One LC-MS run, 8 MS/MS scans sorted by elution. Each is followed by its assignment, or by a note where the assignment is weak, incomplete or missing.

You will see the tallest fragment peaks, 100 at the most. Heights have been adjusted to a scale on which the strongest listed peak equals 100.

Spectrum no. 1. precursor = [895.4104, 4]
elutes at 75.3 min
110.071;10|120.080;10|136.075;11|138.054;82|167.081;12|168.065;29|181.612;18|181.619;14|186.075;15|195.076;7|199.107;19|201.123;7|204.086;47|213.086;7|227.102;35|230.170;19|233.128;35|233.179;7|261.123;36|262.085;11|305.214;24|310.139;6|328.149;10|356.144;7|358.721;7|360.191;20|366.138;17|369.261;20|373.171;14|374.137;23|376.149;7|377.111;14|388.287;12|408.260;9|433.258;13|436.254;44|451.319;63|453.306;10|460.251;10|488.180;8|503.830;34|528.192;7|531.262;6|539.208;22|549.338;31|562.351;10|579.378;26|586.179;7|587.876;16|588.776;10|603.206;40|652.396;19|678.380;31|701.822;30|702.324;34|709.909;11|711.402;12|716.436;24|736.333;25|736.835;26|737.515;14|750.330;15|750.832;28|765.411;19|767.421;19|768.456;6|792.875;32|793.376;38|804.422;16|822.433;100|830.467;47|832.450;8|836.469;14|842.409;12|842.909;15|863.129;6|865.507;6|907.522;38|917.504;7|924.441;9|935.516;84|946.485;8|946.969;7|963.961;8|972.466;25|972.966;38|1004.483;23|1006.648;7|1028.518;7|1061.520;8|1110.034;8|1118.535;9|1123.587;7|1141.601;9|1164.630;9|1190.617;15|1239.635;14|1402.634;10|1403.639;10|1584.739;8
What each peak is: 451.319 -> y1 +K(+304.21); 579.378 -> y2 +Q; 716.436 -> y3 +H; 358.721 -> y3^2; 946.485 -> y5 +DD; 1061.520 -> y6 +D; 531.262 -> y6^2; 588.776 -> y7^2 +D; 1402.634 -> y9 +PE; 701.822 -> y9^2; 436.254 -> b1 +(+304.21)-M; 549.338 -> b2 +L; 678.380 -> b3 +E; 765.411 -> b4 +S; 822.433 -> b5 +G; 935.516 -> b6 +L; 562.351 -> y2-NH3; 736.333 -> y10-H3PO4^2; 1584.739 -> y11-H3PO4; 792.875 -> y11-H3PO4^2; 842.409 -> y12-H3PO4^2; 972.466 -> y14-H3PO4^2; 804.422 -> b5-H2O; 917.504 -> b6-H2O; 408.260 -> a1; 907.522 -> a6; 360.191 -> int(PYV); 374.137 -> int(PEM(+15.99)); 376.149 -> int(DPY); 377.111 -> int(M(+15.99)ND); 488.180 -> int(PEM(+15.99)N); 603.206 -> int(PEM(+15.99)ND); 110.071 -> imm H; 136.075 -> imm Y; 305.214 -> intact tag; 702.324 -> y9^2 M+1; 736.835 -> y10-H3PO4^2 M+1; 793.376 -> y11-H3PO4^2 M+1; 842.909 -> y12-H3PO4^2 M+1; 972.966 -> y14-H3PO4^2 M+1; 1403.639 -> y9 M+1
Peptide call: (+304.21)-MLESGLPEM(+15.99)NDPYVLS(+79.97)PEDDDDHQK(+304.21) (confident)

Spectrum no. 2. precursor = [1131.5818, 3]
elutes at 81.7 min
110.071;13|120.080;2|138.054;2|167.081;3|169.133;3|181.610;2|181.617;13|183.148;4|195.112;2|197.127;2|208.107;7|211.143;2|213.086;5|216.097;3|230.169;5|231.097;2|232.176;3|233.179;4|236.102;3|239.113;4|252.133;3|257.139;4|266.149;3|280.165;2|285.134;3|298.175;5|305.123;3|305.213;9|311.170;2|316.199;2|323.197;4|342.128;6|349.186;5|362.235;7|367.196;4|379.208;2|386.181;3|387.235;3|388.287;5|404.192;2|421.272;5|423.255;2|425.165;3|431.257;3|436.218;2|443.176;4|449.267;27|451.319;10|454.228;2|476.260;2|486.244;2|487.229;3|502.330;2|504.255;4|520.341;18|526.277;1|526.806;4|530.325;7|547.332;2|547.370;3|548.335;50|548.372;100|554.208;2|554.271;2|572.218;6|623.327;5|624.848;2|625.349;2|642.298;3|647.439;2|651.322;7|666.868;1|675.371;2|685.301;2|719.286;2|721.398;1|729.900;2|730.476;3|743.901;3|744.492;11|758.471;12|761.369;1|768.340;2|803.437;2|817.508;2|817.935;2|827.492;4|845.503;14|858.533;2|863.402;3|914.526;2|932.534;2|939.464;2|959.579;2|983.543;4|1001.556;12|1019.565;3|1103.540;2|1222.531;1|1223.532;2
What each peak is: 451.319 -> y1 +K(+304.21); 548.372 -> y2 +P; 647.439 -> y3 +V; 744.492 -> y4 +P; 858.533 -> y5 +N; 959.579 -> y6 +T; 362.235 -> b1 +(+304.21)-G; 449.267 -> b2 +S; 548.335 -> b3 +V; 758.471 -> b5 +PL; 845.503 -> b6 +S; 932.534 -> b7 +S; 1019.565 -> b8 +S; 431.257 -> b2-H2O; 530.325 -> b3-H2O; 827.492 -> b6-H2O; 914.526 -> b7-H2O; 1001.556 -> b8-H2O; 421.272 -> a2; 520.341 -> a3; 730.476 -> a5; 817.508 -> a6; 169.133 -> int(VP-CO); 183.148 -> int(PL-CO); 195.112 -> int(PP); 197.127 -> int(VP); 211.143 -> int(PL); 213.086 -> int(PD); 216.097 -> int(TN); 239.113 -> int(TH); 257.139 -> int(HF-CO); 266.149 -> int(PPA); 280.165 -> int(PLS-H2O); 285.134 -> int(HF); 298.175 -> int(PLS); 311.170 -> int(NPV); 342.128 -> int(PDE); 367.196 -> int(PPAT); 386.181 -> int(THF); 504.255 -> int(PPATH); 554.271 -> int(PATHF); 651.322 -> int(PPATHF); 110.071 -> imm H; 120.080 -> imm F; 305.213 -> intact tag
Peptide call: (+304.21)-GSVPLSSSPPATHFPDET(+79.97)EITNPVPK(+304.21) (likely) or (+304.21)-GSVPLSSSPPAT(+79.97)HFPDETEITNPVPK(+304.21) (unlikely) or (+304.21)-GSVPLSSS(+79.97)PPATHFPDETEITNPVPK(+304.21) (unlikely) or (+304.21)-GSVPLSSSPPATHFPDETEIT(+79.97)NPVPK(+304.21) (unlikely)
Same sequence; the site is what is uncertain.

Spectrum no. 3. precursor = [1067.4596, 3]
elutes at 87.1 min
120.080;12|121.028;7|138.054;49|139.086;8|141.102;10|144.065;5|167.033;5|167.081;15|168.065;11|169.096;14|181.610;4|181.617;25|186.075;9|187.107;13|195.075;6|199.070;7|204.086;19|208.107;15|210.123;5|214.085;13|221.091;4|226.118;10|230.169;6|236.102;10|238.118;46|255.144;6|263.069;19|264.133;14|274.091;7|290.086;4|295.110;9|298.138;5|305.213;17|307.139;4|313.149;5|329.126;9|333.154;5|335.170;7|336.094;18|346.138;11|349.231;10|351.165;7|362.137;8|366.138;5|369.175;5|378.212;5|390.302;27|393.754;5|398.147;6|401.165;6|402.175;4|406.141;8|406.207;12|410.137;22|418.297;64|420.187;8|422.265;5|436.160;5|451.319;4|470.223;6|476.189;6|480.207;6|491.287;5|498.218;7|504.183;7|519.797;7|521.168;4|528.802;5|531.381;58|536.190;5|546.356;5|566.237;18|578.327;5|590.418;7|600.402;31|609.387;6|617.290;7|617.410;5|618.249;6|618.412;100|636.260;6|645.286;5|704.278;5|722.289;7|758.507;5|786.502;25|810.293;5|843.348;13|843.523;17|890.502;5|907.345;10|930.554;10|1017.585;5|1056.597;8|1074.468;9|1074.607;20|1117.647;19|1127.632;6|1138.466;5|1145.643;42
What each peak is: 1138.466 -> y10; 418.297 -> b1 +(+304.21)-L; 531.381 -> b2 +L; 618.412 -> b3 +S; 786.502 -> b5 +PA; 843.523 -> b6 +G; 930.554 -> b7 +S; 1017.585 -> b8 +S; 1074.607 -> b9 +G; 1145.643 -> b10 +A; 1074.468 -> y10-CH4SO; 600.402 -> b3-H2O; 1056.597 -> b9-H2O; 1127.632 -> b10-H2O; 390.302 -> a1; 590.418 -> a3; 758.507 -> a5; 1117.647 -> a10; 226.118 -> int(PAG); 313.149 -> int(SPAG); 329.126 -> int(PAC(+57.02)); 336.094 -> int(PAS(+79.97)); 362.137 -> int(M(+15.99)DV); 369.175 -> int(PPSS); 401.165 -> int(PSSE); 410.137 -> int(FM(+15.99)D); 498.218 -> int(PPSSE); 504.183 -> int(PAS(+79.97)PA); 645.286 -> int(PPSSEF); 120.080 -> imm F; 305.213 -> intact tag
Peptide call: (+304.21)-LLSPAGSSGAPAS(+79.97)PAC(+57.02)SS(+79.97)PPSSEFM(+15.99)DVN (possible) or (+304.21)-LLSPAGSSGAPAS(+79.97)PAC(+57.02)S(+79.97)SPPSSEFM(+15.99)DVN (unlikely) or (+304.21)-LLSPAGSSGAPASPAC(+57.02)S(+79.97)S(+79.97)PPSSEFM(+15.99)DVN (unlikely)
Same sequence; the site is what is uncertain.

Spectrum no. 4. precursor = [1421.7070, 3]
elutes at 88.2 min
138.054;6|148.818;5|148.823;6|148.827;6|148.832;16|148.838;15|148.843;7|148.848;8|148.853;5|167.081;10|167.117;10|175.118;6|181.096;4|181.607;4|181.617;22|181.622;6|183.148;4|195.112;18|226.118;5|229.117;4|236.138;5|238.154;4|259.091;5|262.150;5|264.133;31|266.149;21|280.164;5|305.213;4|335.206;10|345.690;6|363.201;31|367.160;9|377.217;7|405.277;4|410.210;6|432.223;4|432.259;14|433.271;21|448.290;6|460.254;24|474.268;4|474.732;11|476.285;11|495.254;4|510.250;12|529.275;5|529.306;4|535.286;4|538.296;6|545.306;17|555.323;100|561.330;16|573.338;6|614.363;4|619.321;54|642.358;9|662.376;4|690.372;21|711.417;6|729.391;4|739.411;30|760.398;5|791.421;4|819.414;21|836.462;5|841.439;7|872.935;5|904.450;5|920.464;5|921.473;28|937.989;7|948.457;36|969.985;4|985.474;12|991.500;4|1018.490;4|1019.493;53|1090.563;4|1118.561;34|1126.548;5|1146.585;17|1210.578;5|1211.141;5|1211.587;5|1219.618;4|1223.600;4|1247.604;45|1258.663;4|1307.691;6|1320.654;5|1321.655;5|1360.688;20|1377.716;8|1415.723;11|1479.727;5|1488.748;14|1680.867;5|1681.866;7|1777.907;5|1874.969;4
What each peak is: 175.118 -> y1 +R; 262.150 -> y2 +S; 619.321 -> y5 +PLM(+15.99); 985.474 -> y9; 1210.578 -> y11 +PQ; 1479.727 -> y14 +PTA; 872.935 -> y17^2 +PPA; 969.985 -> y19^2 +PP; 433.271 -> b1 +(+304.21)-Q; 561.330 -> b2 +Q; 690.372 -> b3 +E; 819.414 -> b4 +E; 948.457 -> b5 +E; 1019.493 -> b6 +A; 1118.561 -> b7 +V; 1247.604 -> b8 +E; 1360.688 -> b9 +L; 1488.748 -> b10 +Q; 555.323 -> y5-CH4SO; 921.473 -> y9-CH4SO; 1146.585 -> y11-CH4SO; 1415.723 -> y14-CH4SO; 1680.867 -> y17-CH4SO; 1777.907 -> y18-CH4SO; 1874.969 -> y19-CH4SO; 937.989 -> y19-CH4SO^2; 405.277 -> a1; 662.376 -> a3; 791.421 -> a4; 920.464 -> a5; 991.500 -> a6; 1090.563 -> a7; 266.149 -> int(PPA); 363.201 -> int(PPPA); 367.160 -> int(PPGD); 460.254 -> int(PPPPA); 476.285 -> int(PPAPL); 495.254 -> int(PTAPQ); 535.286 -> int(PPAPTA); 573.338 -> int(PPPAPL); 305.213 -> intact tag; 1211.587 -> y11 M+1; 1681.866 -> y17-CH4SO M+1
Peptide call: (+304.21)-QQEEEAVELQPPPPAPLS(+79.97)PPPPAPTAPQPPGDPLM(+15.99)SR (confident)

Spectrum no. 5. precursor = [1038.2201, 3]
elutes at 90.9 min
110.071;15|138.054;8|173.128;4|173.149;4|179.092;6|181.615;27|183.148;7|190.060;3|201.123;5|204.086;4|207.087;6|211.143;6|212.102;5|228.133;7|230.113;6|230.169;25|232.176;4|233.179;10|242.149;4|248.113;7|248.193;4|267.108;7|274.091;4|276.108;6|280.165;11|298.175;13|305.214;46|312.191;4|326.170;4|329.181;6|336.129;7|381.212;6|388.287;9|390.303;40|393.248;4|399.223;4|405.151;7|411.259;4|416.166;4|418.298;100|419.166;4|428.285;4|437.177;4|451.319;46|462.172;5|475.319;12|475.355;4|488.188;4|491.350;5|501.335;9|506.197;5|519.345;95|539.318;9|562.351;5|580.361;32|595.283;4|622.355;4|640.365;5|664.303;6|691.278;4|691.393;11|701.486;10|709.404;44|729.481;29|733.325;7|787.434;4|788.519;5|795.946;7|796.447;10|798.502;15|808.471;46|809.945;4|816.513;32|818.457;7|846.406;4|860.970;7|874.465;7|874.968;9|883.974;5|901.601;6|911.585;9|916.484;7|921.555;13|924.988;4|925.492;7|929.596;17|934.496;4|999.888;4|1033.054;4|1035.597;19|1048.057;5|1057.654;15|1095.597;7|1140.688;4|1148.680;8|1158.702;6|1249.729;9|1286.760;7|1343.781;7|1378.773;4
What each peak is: 451.319 -> y1 +K(+304.21); 580.361 -> y2 +E; 709.404 -> y3 +E; 808.471 -> y4 +V; 921.555 -> y5 +I; 1035.597 -> y6 +N; 1148.680 -> y7 +L; 1249.729 -> y8 +T; 1378.773 -> y9 +E; 418.298 -> b1 +(+304.21)-I; 519.345 -> b2 +T; 729.481 -> b4 +PL; 816.513 -> b5 +S; 929.596 -> b6 +L; 1057.654 -> b7 +Q; 1158.702 -> b8 +T; 1286.760 -> b9 +Q; 1343.781 -> b10 +G; 562.351 -> y2-H2O; 691.393 -> y3-H2O; 501.335 -> b2-H2O; 798.502 -> b5-H2O; 911.585 -> b6-H2O; 1140.688 -> b8-H2O; 390.303 -> a1; 491.350 -> a2; 701.486 -> a4; 788.519 -> a5; 901.601 -> a6; 173.128 -> int(LS-CO); 183.148 -> int(PL-CO); 201.123 -> int(LS); 211.143 -> int(PL); 212.102 -> int(QT-H2O); 228.133 -> int(LN); 230.113 -> int(QT); 242.149 -> int(LQ); 267.108 -> int(HE); 280.165 -> int(PLS-H2O); 298.175 -> int(PLS); 312.191 -> int(TPL); 329.181 -> int(SLQ); 399.223 -> int(TPLS); 411.259 -> int(PLSL); 539.318 -> int(PLSLQ); 640.365 -> int(PLSLQT); 110.071 -> imm H; 305.214 -> intact tag
Peptide call: (+304.21)-ITPLSLQTQGSS(+79.97)HETLNIVEEK(+304.21) (possible) or (+304.21)-ITPLSLQTQGS(+79.97)SHETLNIVEEK(+304.21) (unlikely)
Same sequence; the site is what is uncertain.

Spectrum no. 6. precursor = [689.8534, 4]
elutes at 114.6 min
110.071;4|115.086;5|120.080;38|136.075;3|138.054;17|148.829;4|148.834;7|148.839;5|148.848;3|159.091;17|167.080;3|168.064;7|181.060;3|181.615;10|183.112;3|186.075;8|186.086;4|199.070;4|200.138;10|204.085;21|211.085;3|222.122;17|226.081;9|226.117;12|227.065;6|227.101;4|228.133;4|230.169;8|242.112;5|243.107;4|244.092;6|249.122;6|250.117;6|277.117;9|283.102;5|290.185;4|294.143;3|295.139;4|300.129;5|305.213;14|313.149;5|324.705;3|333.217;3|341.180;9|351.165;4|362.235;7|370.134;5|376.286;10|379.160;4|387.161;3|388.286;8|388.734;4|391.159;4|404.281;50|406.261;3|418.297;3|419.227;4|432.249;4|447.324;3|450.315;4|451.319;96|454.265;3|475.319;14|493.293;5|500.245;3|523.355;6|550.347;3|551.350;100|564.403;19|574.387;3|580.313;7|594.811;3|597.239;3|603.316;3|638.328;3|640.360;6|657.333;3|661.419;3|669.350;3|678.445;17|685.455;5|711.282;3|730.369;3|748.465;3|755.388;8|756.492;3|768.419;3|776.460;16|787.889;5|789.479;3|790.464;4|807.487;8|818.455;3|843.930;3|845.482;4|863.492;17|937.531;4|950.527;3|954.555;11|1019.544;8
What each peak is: 451.319 -> y1 +K(+304.21); 564.403 -> y2 +I; 678.445 -> y3 +N; 807.487 -> y4 +E; 954.555 -> y5 +F; 404.281 -> b1 +(+304.21)-V; 551.350 -> b2 +F; 776.460 -> b4 +PQ; 863.492 -> b5 +S; 950.527 -> b6 +S; 661.419 -> y3-NH3; 789.479 -> y4-H2O; 790.464 -> y4-NH3; 937.531 -> y5-NH3; 845.482 -> b5-H2O; 1019.544 -> b7-H3PO4; 376.286 -> a1; 523.355 -> a2; 748.465 -> a4; 186.086 -> int(GQ); 200.138 -> int(NI-CO); 226.081 -> int(EN-H2O); 226.117 -> int(PQ); 228.133 -> int(NI); 243.107 -> int(QN); 244.092 -> int(EN); 249.122 -> int(FE-CO); 277.117 -> int(FE); 295.139 -> int(PQS-H2O); 300.129 -> int(GQN); 313.149 -> int(PQS); 387.161 -> int(SGQN); 391.159 -> int(FEN); 120.080 -> imm F; 159.091 -> imm W; 305.213 -> intact tag
Peptide call: (+304.21)-VFPQSSS(+79.97)WSGQNIFENIK(+304.21) (likely) or (+304.21)-VFPQSSSWS(+79.97)GQNIFENIK(+304.21) (unlikely) or (+304.21)-VFPQSS(+79.97)SWSGQNIFENIK(+304.21) (unlikely)
Same sequence; the site is what is uncertain.

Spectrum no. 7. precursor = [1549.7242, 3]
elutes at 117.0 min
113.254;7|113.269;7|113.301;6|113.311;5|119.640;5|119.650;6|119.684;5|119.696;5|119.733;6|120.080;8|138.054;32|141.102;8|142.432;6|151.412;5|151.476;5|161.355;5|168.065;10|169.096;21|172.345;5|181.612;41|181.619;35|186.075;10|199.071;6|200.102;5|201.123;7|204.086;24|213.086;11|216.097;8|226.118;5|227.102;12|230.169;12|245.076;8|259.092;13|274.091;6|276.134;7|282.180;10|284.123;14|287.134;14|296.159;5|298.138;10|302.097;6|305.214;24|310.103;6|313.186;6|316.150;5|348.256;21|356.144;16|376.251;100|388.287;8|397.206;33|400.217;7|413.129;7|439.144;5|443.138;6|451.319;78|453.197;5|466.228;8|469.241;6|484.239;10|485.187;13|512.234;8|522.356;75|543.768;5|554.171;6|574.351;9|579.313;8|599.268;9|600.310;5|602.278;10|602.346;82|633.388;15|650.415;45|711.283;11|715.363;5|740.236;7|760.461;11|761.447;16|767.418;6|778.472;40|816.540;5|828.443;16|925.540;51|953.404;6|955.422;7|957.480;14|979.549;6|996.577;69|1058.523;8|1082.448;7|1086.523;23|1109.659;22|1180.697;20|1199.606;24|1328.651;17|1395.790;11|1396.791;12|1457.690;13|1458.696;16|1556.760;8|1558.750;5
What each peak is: 451.319 -> y1 +K(+304.21); 522.356 -> y2 +A; 650.415 -> y3 +Q; 778.472 -> y4 +Q; 925.540 -> y5 +F; 996.577 -> y6 +A; 1109.659 -> y7 +I; 1180.697 -> y8 +A; 1395.790 -> y10 +SQ; 376.251 -> b1 +(+304.21)-A; 602.346 -> b3 +PE; 828.443 -> b5 +PE; 957.480 -> b6 +E; 1086.523 -> b7 +E; 1199.606 -> b8 +I; 1328.651 -> b9 +E; 1457.690 -> b10 +E; 1556.760 -> b11 +V; 633.388 -> y3-NH3; 760.461 -> y4-H2O; 761.447 -> y4-NH3; 979.549 -> y6-NH3; 348.256 -> a1; 574.351 -> a3; 1058.523 -> a7; 141.102 -> int(PA-CO); 169.096 -> int(PA); 200.102 -> int(QA); 201.123 -> int(LS); 213.086 -> int(DP); 216.097 -> int(SQ); 227.102 -> int(PE); 245.076 -> int(ED); 259.092 -> int(EE); 276.134 -> int(FQ); 282.180 -> int(PAL); 284.123 -> int(DPA); 287.134 -> int(SQA); 302.097 -> int(DEG); 313.186 -> int(QAI); 356.144 -> int(EPE); 397.206 -> int(DPAL); 400.217 -> int(LSQA); 453.197 -> int(PEPE); 485.187 -> int(EPEE); 711.283 -> int(PEPEEE); 120.080 -> imm F; 305.214 -> intact tag; 1396.791 -> y10 M+1; 1458.696 -> b10 M+1
Peptide call: (+304.21)-APEPEEEIEEVEESEDEGEDPALDS(+79.97)LSQAIAFQQAK(+304.21) (possible) or (+304.21)-APEPEEEIEEVEES(+79.97)EDEGEDPALDSLSQAIAFQQAK(+304.21) (possible)
Same sequence; the site is what is uncertain.

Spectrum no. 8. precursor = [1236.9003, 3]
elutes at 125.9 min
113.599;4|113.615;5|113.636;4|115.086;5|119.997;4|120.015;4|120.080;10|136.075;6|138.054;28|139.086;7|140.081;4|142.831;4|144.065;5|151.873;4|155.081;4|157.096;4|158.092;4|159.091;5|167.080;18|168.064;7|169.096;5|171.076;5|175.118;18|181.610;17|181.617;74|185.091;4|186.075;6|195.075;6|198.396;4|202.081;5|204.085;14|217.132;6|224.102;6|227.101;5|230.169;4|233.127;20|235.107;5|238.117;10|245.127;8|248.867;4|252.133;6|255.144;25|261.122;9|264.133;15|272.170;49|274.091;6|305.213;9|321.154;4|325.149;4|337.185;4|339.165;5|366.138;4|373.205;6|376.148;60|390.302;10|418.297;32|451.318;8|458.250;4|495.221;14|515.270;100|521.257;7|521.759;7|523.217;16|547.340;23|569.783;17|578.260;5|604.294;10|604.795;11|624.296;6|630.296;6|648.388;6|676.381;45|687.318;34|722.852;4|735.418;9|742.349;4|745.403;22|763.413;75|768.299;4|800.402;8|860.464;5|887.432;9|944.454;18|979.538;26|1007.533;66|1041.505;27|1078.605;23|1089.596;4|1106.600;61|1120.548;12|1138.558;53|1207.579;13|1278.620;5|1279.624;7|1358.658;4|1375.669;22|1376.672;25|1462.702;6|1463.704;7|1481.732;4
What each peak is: 175.118 -> y1 +R; 272.170 -> y2 +P; 458.250 -> y3 +W; 515.270 -> y4 +G; 630.296 -> y5 +D; 687.318 -> y6 +G; 800.402 -> y7 +I; 887.432 -> y8 +S; 944.454 -> y9 +G; 1041.505 -> y10 +P; 521.257 -> y10^2; 1138.558 -> y11 +P; 569.783 -> y11^2; 418.297 -> b1 +(+304.21)-L; 547.340 -> b2 +E; 676.381 -> b3 +E; 763.413 -> b4 +S; 860.464 -> b5 +P; 1007.533 -> b6 +F; 1106.600 -> b7 +V; 1481.732 -> b10 +PYD; 158.092 -> y1-NH3; 255.144 -> y2-NH3; 1120.548 -> y11-H2O; 1207.579 -> y12-H3PO4; 604.294 -> y12-H3PO4^2; 1278.620 -> y13-H3PO4; 1375.669 -> y14-H3PO4; 1462.702 -> y15-H3PO4; 745.403 -> b4-H2O; 390.302 -> a1; 648.388 -> a3; 735.418 -> a4; 979.538 -> a6; 1078.605 -> a7; 155.081 -> int(PG); 157.096 -> int(SP-CO); 167.080 -> int(SP-H2O); 169.096 -> int(PA); 185.091 -> int(SP); 202.081 -> int(NS); 217.132 -> int(PF-CO); 233.127 -> int(PY-CO); 245.127 -> int(PF); 252.133 -> int(PPG); 261.122 -> int(PY); 339.165 -> int(PPGS); 376.148 -> int(PYD); 523.217 -> int(PYDF); 768.299 -> int(PYDFMN); 120.080 -> imm F; 136.075 -> imm Y; 159.091 -> imm W; 305.213 -> intact tag; 521.759 -> y10^2 M+1; 604.795 -> y12-H3PO4^2 M+1; 1279.624 -> y13-H3PO4 M+1; 1376.672 -> y14-H3PO4 M+1; 1463.704 -> y15-H3PO4 M+1
Peptide call: (+304.21)-LEESPFVPYDFMNSSTSPAS(+79.97)PPGSIGDGWPR (confident)

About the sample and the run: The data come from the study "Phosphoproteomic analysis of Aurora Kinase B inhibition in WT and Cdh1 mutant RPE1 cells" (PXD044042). The biological source of the sample is Homo sapiens. Experimental condition: strain: RPE1; material: cells; tmt mix: wild type and Cdh1 mutant, barasertib and untreated. Protease: trypsin. How were the spectra acquired? On Orbitrap Eclipse, using HCD.